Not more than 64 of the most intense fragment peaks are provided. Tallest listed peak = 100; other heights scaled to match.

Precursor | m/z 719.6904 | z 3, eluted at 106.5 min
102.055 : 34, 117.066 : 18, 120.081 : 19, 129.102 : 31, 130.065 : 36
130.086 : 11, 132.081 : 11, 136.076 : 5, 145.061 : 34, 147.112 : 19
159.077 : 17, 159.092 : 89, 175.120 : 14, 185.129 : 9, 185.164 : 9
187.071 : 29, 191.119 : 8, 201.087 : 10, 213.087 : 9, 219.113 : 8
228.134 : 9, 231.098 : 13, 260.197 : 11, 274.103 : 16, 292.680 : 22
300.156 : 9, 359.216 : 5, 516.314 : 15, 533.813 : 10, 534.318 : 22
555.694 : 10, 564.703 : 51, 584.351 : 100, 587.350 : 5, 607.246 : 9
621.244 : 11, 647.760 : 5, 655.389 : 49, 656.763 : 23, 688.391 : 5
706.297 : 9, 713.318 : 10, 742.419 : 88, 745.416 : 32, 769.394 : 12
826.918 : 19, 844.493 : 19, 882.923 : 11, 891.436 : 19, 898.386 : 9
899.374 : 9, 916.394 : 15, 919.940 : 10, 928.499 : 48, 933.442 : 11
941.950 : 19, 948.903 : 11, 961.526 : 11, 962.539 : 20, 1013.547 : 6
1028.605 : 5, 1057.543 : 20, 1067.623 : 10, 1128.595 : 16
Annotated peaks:
y1 +R	175.120
y5	584.351
y5 2+	292.680
y6 +A	655.389
y7 +S	742.419
y8 +W	928.499
y9 +E	1057.543
b2 +DA	187.071
b3 +L	300.156
b10	916.394
b10-H2O	898.386
b10-NH3	899.374
a2	159.077
internal SG-CO	117.066
internal SG	145.061
internal AL	185.129
internal AE	201.087
internal LN	228.134
internal GDT	274.103
immonium E	102.055
immonium W	159.092
First choice: DALNSGDTAALAEWSAPIQAR
Estimated probability: 99%
Elemental formula: C92H145N27O33
Theoretical neutral mass: 2156.0498 Da
Precursor error: -0.2 ppm
Intensity explained: 51%
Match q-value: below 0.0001
Protein: 5-methyltetrahydropteroyltriglutamate--homocysteine methyltransferase (metE, Q8X8L5)
Residues: 361-381
Species: Escherichia coli
Order taken from the database: D1-A2, N4-A10, L11-A12, P17-A20

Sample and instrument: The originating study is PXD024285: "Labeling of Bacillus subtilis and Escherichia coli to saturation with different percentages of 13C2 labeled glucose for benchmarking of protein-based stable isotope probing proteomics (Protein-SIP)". Species listed for the study: Escherichia coli and Bacillus subtilis subsp. subtilis 6051-HGW. Experimental condition: strain: K12; material: cells; medium: M9 minimal medium with glucose; treatment: glucose-2-13C labeling; dose: 0% 13C2 glucose (natural abundance). The enzyme used for digestion was trypsin. Fragmentation by HCD; spectra measured on Q Exactive Plus.